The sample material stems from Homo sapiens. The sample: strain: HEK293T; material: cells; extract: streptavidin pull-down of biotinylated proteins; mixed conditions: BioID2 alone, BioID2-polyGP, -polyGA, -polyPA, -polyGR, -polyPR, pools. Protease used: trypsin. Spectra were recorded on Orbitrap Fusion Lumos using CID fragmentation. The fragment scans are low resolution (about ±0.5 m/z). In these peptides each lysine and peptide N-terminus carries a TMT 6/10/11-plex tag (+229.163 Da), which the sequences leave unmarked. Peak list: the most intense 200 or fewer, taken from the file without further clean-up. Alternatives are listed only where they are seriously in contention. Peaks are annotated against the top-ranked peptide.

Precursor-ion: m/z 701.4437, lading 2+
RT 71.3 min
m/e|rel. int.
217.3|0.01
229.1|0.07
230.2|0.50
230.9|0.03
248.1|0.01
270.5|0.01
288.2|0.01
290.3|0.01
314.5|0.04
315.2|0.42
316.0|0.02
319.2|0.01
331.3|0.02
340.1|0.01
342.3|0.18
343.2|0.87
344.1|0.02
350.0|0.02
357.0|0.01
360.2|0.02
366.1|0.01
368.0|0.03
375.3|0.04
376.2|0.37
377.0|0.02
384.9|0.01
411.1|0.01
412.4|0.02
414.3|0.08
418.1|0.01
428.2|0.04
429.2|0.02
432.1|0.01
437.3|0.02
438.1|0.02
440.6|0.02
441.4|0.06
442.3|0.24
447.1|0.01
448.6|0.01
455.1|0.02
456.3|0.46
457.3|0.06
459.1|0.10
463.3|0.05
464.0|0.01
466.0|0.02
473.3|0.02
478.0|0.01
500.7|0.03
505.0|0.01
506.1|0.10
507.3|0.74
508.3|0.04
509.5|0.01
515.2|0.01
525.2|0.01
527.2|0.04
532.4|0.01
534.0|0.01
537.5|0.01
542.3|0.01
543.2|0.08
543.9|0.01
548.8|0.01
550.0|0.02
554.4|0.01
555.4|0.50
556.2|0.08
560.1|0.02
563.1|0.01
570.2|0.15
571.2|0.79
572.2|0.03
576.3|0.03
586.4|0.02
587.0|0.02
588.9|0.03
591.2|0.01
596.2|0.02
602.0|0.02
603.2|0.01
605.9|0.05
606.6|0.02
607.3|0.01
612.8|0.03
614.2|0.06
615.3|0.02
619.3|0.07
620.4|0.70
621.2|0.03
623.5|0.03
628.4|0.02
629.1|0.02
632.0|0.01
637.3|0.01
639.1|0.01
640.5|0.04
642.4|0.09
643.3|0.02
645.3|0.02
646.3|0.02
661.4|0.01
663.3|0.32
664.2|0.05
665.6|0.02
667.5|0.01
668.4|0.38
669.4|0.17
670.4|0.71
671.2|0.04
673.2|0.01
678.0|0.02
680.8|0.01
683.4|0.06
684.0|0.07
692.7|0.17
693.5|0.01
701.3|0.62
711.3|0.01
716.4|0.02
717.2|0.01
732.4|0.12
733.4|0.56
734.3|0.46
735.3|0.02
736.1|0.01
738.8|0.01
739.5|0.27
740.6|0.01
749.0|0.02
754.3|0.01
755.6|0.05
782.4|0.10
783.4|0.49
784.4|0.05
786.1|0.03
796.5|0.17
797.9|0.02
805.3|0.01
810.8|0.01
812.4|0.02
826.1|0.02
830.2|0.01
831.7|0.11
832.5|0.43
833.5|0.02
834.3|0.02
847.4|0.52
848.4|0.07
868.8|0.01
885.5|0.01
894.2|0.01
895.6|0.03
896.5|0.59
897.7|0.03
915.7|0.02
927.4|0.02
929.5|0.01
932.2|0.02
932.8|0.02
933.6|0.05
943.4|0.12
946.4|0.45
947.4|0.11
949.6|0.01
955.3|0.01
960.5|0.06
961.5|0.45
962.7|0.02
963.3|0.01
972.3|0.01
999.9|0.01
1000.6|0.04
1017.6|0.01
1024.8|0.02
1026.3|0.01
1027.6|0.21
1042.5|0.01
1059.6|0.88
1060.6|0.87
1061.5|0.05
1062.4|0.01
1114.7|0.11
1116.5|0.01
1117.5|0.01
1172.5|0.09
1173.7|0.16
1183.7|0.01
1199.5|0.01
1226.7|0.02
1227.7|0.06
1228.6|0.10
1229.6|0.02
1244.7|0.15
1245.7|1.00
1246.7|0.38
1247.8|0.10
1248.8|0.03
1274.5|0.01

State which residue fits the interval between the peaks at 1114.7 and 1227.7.
The residue matching the gap of 113.0 is leucine or isoleucine (L/I), residue mass 113.1.

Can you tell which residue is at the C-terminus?
Arginine (R).

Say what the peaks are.
459.1: y4, 663.3: y6 +GF, 734.3: y7 +A, 847.4: y8 +L, 946.4: y9 +V, 1059.6: y10 +L, 343.2: b1 +I, 456.3: b2 +L, 555.4: b3 +V, 668.4: b4 +L, 739.5: b5 +A, 796.5: b6 +G, 943.4: b7 +F, 1000.6: b8 +G, 1114.7: b9 +N, 1227.7: b10 +L, 315.2: a1, 428.2: a2, 640.5: a4, 692.7: parent-H2O++, 457.3: b2 M+1, 556.2: b3 M+1, 664.2: y6 M+1, 669.4: b4 M+1, 735.3: y7 M+1, 740.6: b5 M+1, 848.4: y8 M+1, 947.4: y9 M+1

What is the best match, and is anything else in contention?
ILVLAGFGNLR
Posterior probability: 99%

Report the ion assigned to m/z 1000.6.
At m/z 1000.6 the ion is b8, which denotes the first 8 residues (ILVLAGFG), charge 1+.

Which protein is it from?
Eukaryotic translation initiation factor 2A (EIF2A, Q9BY44), residues 328 to 338.

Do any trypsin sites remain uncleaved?
None present.

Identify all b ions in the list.
b1, b2, b3, b4, b5, b6, b7, b8, b9 and b10.